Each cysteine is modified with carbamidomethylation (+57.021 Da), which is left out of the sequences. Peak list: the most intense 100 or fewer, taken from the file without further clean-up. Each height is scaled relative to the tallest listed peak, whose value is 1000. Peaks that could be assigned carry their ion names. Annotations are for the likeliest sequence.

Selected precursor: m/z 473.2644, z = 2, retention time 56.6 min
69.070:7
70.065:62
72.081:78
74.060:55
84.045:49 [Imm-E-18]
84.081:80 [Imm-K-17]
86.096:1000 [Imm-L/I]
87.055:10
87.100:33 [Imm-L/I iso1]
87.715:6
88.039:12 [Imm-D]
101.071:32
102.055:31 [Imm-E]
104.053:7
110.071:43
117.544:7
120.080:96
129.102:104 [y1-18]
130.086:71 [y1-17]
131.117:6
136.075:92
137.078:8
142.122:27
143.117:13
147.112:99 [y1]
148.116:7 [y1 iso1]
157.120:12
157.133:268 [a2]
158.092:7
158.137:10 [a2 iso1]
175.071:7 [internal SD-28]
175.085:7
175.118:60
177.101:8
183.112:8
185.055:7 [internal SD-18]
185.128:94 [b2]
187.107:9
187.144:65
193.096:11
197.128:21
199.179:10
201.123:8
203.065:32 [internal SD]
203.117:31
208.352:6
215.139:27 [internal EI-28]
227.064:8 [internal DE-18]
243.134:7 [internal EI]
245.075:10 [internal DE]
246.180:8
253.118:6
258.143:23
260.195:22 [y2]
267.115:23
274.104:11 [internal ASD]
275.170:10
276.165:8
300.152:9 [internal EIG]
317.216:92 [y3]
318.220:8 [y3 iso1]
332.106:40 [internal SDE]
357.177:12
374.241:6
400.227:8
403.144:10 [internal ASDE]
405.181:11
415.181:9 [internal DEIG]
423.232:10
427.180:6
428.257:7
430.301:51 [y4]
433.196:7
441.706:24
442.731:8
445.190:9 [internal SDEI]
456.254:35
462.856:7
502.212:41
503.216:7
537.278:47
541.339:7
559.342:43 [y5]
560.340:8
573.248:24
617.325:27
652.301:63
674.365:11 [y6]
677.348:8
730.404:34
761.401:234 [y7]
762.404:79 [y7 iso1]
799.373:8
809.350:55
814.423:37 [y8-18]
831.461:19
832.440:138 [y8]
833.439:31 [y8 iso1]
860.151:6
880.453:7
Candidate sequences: {"LASDEIGIK": "confident, 99%"}
Modified residues: none
Elemental formula: C41H72N10O15
Bond coverage: 8 of 8
From protein: Band 7 domain-containing protein (MEDL_3242, A0A8S3PZF0)
Precursor neutral mass: 944.514 Da

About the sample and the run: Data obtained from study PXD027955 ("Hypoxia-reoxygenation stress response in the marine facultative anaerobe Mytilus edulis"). The sample was prepared from Mytilus edulis. Recorded for this sample: material: digestive gland mitochondria; extract: phosphoprotein enrichment; treatment: hypoxia-reoxygenation (10 min anoxia, 15 min reoxygenation). The peptides result from digestion with trypsin. Acquisition instrument: Q Exactive.